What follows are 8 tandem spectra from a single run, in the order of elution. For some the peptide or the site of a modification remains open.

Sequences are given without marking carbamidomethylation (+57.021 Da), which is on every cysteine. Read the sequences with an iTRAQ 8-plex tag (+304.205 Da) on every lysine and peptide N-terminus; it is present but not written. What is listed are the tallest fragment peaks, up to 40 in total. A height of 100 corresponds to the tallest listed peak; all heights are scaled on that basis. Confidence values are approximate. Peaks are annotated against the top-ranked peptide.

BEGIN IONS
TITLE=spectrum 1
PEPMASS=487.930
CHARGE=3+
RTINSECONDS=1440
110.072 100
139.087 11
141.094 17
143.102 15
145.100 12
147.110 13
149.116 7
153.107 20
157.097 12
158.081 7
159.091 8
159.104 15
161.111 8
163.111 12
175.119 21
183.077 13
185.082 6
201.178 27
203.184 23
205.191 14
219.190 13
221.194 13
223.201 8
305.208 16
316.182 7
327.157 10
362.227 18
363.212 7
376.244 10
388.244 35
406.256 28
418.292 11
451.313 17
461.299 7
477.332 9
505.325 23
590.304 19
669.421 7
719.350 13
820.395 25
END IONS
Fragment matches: y1 +R = 175.119, y4 +WTQ = 590.304, y5 +E = 719.350, y6 +T = 820.395, b1 +T = 406.256, b2 +V = 505.325, b4-H2O^2 = 363.212, a2 = 477.332, immonium H = 110.072, immonium W = 159.091
Best candidate: TVHTEWTQR (prob. 0.99)
Modifications: only the fixed ones; Formula: C57[13C]7H100N19[15N]O19; Explained intensity: 38%; Measured neutral mass: 1460.768 Da

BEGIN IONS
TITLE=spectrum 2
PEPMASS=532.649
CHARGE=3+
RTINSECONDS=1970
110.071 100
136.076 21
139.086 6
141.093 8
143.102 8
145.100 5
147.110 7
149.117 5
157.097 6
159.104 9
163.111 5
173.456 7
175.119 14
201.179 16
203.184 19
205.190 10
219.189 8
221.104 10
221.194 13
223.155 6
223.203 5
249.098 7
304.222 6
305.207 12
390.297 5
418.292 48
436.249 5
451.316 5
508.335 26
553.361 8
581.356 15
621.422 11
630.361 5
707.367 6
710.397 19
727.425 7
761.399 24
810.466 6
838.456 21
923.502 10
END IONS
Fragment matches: y1 +K = 451.316, y2 +G = 508.335, y3 +L = 621.422, b1 +L = 418.292, b2 +Y = 581.356, b3 +E = 710.397, b4 +Q = 838.456, a1 = 390.297, a2 = 553.361, a4 = 810.466, immonium H = 110.071, immonium Y = 136.076
Best candidate: LYEQHLGK (prob. 0.99)
Modifications: only the fixed ones; Formula: C59[13C]14H118N18[15N]2O19; Explained intensity: 54%; Measured neutral mass: 1594.925 Da

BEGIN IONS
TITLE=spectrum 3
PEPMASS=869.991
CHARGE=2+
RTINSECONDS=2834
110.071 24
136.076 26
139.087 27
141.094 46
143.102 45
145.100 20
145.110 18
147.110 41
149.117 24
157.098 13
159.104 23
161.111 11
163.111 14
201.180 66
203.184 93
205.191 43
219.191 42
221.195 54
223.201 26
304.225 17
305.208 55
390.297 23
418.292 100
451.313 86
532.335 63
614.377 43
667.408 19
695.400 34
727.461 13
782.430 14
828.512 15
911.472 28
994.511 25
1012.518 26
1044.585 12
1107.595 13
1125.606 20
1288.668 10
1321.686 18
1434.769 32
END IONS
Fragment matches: y1 +K = 451.313, y2 +Y = 614.377, y3 +L = 727.461, y4 +T = 828.512, y6 +SE = 1044.585, y8 +NY = 1321.686, b1 +L = 418.292, b2 +N = 532.335, b3 +Y = 695.400, b4 +S = 782.430, b5 +E = 911.472, b6 +T = 1012.518, b7 +L = 1125.606, b8 +Y = 1288.668, b6-H2O = 994.511, b7-H2O = 1107.595, a1 = 390.297, a3 = 667.408, immonium Y = 136.076
Best candidate: LNYSETLYK (prob. 0.50); INYSETLYK (prob. 0.50)
I/L variants: identical fragment masses.
Measured neutral mass: 1737.967 Da

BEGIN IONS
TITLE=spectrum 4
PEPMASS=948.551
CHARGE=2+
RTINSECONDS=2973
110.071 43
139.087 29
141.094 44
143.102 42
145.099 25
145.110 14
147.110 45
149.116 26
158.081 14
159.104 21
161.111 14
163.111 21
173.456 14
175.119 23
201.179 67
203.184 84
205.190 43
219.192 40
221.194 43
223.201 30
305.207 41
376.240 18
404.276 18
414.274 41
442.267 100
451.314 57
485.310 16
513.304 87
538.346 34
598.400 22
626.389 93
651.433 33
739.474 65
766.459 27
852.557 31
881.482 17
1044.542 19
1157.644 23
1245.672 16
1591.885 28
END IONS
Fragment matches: y1 +K = 451.314, y2 +S = 538.346, y3 +L = 651.433, y4 +D = 766.459, y5 +D = 881.482, y6 +Y = 1044.542, y7 +I = 1157.644, b1 +H = 442.267, b2 +A = 513.304, b3 +L = 626.389, b4 +I = 739.474, b5 +I = 852.557, b8 +YDD = 1245.672, a1 = 414.274, a2 = 485.310, a3 = 598.400, immonium H = 110.071
Best candidate: HALIIYDDLSK (prob. 0.99)
Modifications: only the fixed ones; Formula: C73[13C]14H142N20[15N]2O24; Explained intensity: 49%; Measured neutral mass: 1895.087 Da

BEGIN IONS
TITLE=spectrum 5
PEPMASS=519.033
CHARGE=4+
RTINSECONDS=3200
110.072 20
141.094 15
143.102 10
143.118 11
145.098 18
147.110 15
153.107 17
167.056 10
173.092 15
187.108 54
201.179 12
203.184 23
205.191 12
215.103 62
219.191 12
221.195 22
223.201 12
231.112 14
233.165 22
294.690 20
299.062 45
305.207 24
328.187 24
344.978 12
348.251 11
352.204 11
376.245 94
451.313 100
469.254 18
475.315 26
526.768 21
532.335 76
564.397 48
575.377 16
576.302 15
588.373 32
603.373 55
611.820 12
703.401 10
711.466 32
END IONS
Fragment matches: y1 +K = 451.313, y2 +H = 588.373, y2^2 = 294.690, y3 +D = 703.401, y3^2 = 352.204, y5^2 +SF = 469.254, y6^2 +D = 526.768, y7^2 +V = 576.302, y8^2 +A = 611.820, b1 +A = 376.245, b2 +V = 475.315, b3 +G = 532.335, b4 +A = 603.373, a1 = 348.251, a4 = 575.377, internal TA-CO = 145.098, internal TA = 173.092, internal VD-CO = 187.108, internal VD = 215.103, immonium H = 110.072
Best candidate: AVGAFTAVDSFDHK (prob. 0.99)
Modifications: only the fixed ones; Formula: C80[13C]14H145N23[15N]2O27; Explained intensity: 64%; Measured neutral mass: 2072.103 Da

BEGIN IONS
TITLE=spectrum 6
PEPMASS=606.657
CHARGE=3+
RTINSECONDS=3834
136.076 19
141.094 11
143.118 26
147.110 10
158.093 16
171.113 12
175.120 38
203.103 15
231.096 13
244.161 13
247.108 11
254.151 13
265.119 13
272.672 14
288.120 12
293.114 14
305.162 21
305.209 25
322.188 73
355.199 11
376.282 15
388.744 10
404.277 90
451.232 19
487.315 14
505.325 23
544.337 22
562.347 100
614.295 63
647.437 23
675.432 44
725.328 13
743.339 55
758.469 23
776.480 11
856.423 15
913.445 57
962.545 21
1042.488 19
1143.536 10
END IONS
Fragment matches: y1 +R = 175.120, y2 +F = 322.188, y3 +E = 451.232, y4 +Y = 614.295, y5 +E = 743.339, y6 +L = 856.423, y7 +G = 913.445, y8 +E = 1042.488, y9 +T = 1143.536, b2 +VT = 505.325, b3 +G = 562.347, b4 +L = 675.432, b5 +T = 776.480, b7 +EG = 962.545, y1-NH3 = 158.093, y2-NH3 = 305.162, y5-H2O = 725.328, b2-H2O = 487.315, b3-H2O = 544.337, b5-H2O = 758.469, a4 = 647.437, internal GL-CO = 143.118, internal GL = 171.113, internal TE-CO = 203.103, internal TE = 231.096, internal EY-CO = 265.119, internal TEG = 288.120, internal EY = 293.114, immonium Y = 136.076
Best candidate: VTGLTEGLEYEFR (prob. 0.99)
Modifications: only the fixed ones; Formula: C75[13C]7H128N19[15N]O26; Explained intensity: 78%; Measured neutral mass: 1816.949 Da

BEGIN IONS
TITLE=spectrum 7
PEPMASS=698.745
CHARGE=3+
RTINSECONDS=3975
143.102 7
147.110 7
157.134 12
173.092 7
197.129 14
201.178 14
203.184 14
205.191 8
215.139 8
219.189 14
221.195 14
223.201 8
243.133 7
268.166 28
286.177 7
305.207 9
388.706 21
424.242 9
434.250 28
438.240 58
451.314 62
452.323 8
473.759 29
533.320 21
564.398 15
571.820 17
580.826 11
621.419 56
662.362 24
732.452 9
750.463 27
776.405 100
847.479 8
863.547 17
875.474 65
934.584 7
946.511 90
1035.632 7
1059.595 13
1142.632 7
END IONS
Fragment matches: y1 +K = 451.314, y2 +L = 564.398, y3 +G = 621.419, y4 +E = 750.463, y5 +L = 863.547, y6 +A = 934.584, y7 +T = 1035.632, b1 +E = 434.250, b2 +V = 533.320, b3 +E = 662.362, b4 +N = 776.405, b5 +V = 875.474, b6 +A = 946.511, b7 +I = 1059.595, y4-H2O = 732.452, b8-H2O = 1142.632, a5 = 847.479, internal TA = 173.092, internal IT-H2O = 197.129, internal IT = 215.139, internal LE = 243.133, internal AIT-H2O = 268.166, internal AIT = 286.177
Best candidate: EVENVAITALEGLK (prob. 0.99)
Modifications: only the fixed ones; Formula: C79[13C]14H160N22[15N]2O29; Explained intensity: 71%; Measured neutral mass: 2093.213 Da

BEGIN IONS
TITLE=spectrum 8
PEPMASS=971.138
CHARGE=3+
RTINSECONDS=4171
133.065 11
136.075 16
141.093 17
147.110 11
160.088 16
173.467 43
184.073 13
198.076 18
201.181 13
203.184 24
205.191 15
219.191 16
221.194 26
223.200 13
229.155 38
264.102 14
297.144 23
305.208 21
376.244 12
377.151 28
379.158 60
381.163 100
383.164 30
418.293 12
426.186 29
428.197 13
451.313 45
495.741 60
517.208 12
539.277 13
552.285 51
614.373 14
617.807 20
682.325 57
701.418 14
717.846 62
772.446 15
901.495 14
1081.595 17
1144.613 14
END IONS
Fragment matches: y1 +K = 451.313, y2 +Y = 614.373, y3 +S = 701.418, y4 +A = 772.446, y5 +E = 901.495, y8 +GSV = 1144.613, b1 +A = 376.244, b7^2 = 495.741, b8^2 +L = 552.285, b9^2 +M = 617.807, b10^2 +E = 682.325, b11^2 +A = 717.846, immonium Y = 136.075
Best candidate: ASSHSTDLMEAMAMGSVEASYK (prob. 0.99)
Modifications: only the fixed ones; Formula: C108[13C]14H199N31[15N]2O42S3; Explained intensity: 38%; Measured neutral mass: 2910.392 Da

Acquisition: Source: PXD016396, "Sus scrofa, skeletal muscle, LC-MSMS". The sample was prepared from Sus scrofa domesticus. Conditions of this sample: run type: fraction series; strain: Duroc x Landrace x Large White crossbred; material: longissimus dorsi skeletal muscle; multiplexed diets: control (1.31% lysine), lysine deficiency (0.83% lysine), lysine rescue, pooled reference; fraction: 14. Digestion was done with trypsin. The instrument in this experiment was Orbitrap Fusion; ions were fragmented by HCD.